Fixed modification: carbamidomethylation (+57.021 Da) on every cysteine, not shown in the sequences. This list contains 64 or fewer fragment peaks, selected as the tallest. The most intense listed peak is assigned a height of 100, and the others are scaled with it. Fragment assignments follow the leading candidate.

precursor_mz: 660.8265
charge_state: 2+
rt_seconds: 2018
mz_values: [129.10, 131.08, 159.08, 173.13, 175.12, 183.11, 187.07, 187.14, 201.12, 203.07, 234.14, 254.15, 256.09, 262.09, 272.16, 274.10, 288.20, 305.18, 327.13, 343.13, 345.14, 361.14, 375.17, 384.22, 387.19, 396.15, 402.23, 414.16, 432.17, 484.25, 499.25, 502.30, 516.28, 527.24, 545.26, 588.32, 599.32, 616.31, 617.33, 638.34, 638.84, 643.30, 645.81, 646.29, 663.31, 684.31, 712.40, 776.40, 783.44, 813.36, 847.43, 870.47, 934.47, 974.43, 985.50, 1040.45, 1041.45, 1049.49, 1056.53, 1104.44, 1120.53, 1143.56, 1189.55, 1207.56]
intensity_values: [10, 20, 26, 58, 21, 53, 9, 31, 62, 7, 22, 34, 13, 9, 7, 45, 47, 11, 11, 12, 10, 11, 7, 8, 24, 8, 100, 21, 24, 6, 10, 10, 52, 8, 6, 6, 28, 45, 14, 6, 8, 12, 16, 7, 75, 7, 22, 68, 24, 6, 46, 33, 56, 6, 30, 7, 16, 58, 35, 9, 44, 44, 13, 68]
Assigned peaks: 129.10 [y1-H2O], 131.08 [internal SA-CO], 159.08 [internal SA], 173.13 [a2], 183.11 [b2-H2O], 187.07 [internal AD], 201.12 [b2], 203.07 [internal DS], 234.14 [y2], 254.15 [b3-H2O], 256.09 [internal SAD-H2O], 262.09 [internal M(ox)N], 272.16 [b3], 274.10 [internal SAD], 305.18 [y3], 345.14 [internal ADSA], 361.14 [internal SADS], 375.17 [internal IM(ox)N], 384.22 [y4-H2O], 387.19 [b4], 402.23 [y4], 499.25 [y5-NH3], 516.28 [y5], 527.24 [b6-H2O], 545.26 [b6], 599.32 [y6-CH4SO], 646.29 [y6-NH3], 663.31 [y6], 712.40 [y7-CH4SO], 776.40 [y7], 783.44 [y8-CH4SO], 847.43 [y8], 870.47 [y9-CH4SO], 934.47 [y9], 985.50 [y10-CH4SO], 1049.49 [y10], 1056.53 [y11-CH4SO], 1120.53 [y11], 1143.56 [y12-CH4SO], 1189.55 [y12-H2O], 1207.56 [y12]
Candidate peptides: {"ISADSAIM(ox)NPASK": 0.99}
Mods: oxidation on M8
Formula: C54H93N15O21S
Calculated mass: 1319.6391 Da
Matched intensity: 79%
Bond coverage: 11 of 12
Protein: Clathrin heavy chain 1 (CLTC, Q00610)
Protein positions: 66-78
Residues the ladder does not order: S12-K13

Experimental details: Origin (species): Homo sapiens. Sample details: clinical group: histologically normal; time: fetal; material: gut; extract: basic reversed-phase peptide fractionation; method: basic reversed-phase fractionation, LTQ Orbitrap Elite; fraction: 05. Dissociation method: HCD.